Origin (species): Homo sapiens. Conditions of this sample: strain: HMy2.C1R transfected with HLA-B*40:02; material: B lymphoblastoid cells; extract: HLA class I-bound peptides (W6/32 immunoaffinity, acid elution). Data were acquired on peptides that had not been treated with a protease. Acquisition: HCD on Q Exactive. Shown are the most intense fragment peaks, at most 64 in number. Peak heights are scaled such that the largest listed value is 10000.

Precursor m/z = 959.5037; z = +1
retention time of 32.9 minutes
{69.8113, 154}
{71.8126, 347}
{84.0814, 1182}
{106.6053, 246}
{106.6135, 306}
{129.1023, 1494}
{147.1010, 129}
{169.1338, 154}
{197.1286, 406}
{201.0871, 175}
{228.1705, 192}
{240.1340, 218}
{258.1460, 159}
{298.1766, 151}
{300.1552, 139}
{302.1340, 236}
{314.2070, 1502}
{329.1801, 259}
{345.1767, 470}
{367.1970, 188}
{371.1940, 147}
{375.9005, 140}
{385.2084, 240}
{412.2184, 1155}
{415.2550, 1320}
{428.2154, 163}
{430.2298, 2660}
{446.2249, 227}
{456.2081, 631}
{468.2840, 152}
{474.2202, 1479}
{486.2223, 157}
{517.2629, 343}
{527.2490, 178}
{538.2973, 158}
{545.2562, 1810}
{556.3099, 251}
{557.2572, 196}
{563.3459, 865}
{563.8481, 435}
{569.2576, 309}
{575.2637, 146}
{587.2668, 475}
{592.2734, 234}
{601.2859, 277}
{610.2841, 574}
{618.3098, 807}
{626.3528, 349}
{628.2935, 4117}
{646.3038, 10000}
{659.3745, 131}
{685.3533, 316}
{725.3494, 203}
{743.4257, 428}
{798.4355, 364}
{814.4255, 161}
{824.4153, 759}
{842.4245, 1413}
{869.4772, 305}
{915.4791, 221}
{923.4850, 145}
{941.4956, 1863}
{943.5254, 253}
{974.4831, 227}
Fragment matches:
mz,ion
84.0814,immonium K-NH3
169.1338,internal PV-CO
197.1286,internal PV
201.0871,internal EA
240.1340,internal EK-H2O
258.1460,internal EK
298.1766,internal TPV
302.1340,internal EAT
314.2070,y3
329.1801,internal KEA
345.1767,b3
415.2550,y4
430.2298,internal KEAT
446.2249,a4
456.2081,b4-H2O
468.2840,y5-H2O
474.2202,b4
517.2629,a5
527.2490,b5-H2O
545.2562,b5
618.3098,a6
628.2935,b6-H2O
646.3038,b6
725.3494,b7-H2O
743.4257,y7
814.4255,a8
824.4153,b8-H2O
842.4245,b8
941.4956,p-H2O
Rank 1: SEKEATPVV
Confidence: high, 99%
Mods: none; Formula: C41H70N10O16; Calculated monoisotopic mass: 958.4971 Da; Error: -0.7 ppm; Bonds covered: 6 of 8; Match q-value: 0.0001; Protein: Protein PRRC2C (PRRC2C, Q9Y520); Taxon: Homo sapiens; Order not shown by the fragments: S1-E2, P7-V8